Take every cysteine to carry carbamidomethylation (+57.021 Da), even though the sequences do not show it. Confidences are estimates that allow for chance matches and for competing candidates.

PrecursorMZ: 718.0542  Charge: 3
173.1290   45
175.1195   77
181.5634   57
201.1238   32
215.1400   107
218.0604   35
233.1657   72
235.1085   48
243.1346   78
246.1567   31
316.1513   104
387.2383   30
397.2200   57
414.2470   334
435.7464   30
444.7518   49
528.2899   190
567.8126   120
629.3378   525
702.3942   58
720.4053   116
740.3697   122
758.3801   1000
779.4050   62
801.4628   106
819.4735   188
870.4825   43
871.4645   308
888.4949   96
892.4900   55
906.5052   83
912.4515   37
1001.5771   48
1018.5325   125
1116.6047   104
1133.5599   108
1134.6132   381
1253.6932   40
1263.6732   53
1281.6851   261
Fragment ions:
y1	175.12
y2	246.16
y4	414.25
y5	528.29
y6	629.34
y7	758.38
y8	871.46
y9	1018.53
y10	1133.56
b2	243.13
b6	720.41
b7	819.47
b8	906.51
b10	1134.61
b10^2	567.81
b11	1281.69
y4-17	397.22
y7-18	740.37
b6-18	702.39
b7-18	801.46
b8-18	888.49
b8-18^2	444.75
b9-18	1001.58
b10-18	1116.60
b11-18	1263.67
a2	215.14
a11	1253.69
int SL-28	173.13
int SL	201.12
int SLD	316.15
Call: ELLGHK(ac)VSLDFIETNPAAR, probability 0.99
Formula: C96H154N26O30
Theoretical neutral mass: 2151.1324 Da
Bond coverage: 13 of 18

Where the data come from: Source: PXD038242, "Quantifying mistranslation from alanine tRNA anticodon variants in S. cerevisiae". Sample species: Saccharomyces cerevisiae. Experimental condition: material: cells; medium: medium lacking leucine and uracil. Cleavage enzyme: trypsin. Which instrument and fragmentation? Orbitrap Eclipse and HCD.